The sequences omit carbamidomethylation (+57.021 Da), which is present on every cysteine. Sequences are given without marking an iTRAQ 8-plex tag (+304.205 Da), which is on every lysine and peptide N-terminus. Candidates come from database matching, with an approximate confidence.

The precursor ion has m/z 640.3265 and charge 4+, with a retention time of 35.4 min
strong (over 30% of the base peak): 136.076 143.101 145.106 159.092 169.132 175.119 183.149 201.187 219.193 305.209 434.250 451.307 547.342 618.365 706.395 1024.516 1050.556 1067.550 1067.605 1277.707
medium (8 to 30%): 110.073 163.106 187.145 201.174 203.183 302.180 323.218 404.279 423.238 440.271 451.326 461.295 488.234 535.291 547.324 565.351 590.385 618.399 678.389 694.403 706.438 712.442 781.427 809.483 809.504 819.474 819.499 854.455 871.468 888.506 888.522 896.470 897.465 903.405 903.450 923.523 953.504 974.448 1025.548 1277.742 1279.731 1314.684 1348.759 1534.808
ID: ELAYDQWAPIPVSGMRPPAR, high
Monoisotopic mass: 2557.3418 Da
Intensity explained: 45%
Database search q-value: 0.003
Source protein: Acyl-CoA-binding domain-containing protein (Ahy_A09g042736, A0A445BGM0)
Residues: 9-28
Residues the ladder does not order: P9-I10, P11-V12, S13-R16, P17-A19
Assignments:
136.076: Imm-Y
159.092: Imm-W
175.119: y1
305.209: cleaved tag
423.238: y4-17
434.250: b1
440.271: y4
547.342: b2
590.385: a3
618.365: b3
781.427: b4
854.455: y8-17
871.468: y8
896.470: b5
897.465: b5 isotope
953.504: y9-17
1024.516: b6
1050.556: y10-17
1067.605: y10
1277.707: y12
1348.759: y13
1534.808: y14

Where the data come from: This one is from Arachis hypogaea. The sample: run type: fraction series; material: shell; extract: high-pH reversed-phase peptide fraction; itraq channels: mixed treatment conditions. Digestion enzyme: trypsin. Acquisition instrument: TripleTOF 5600.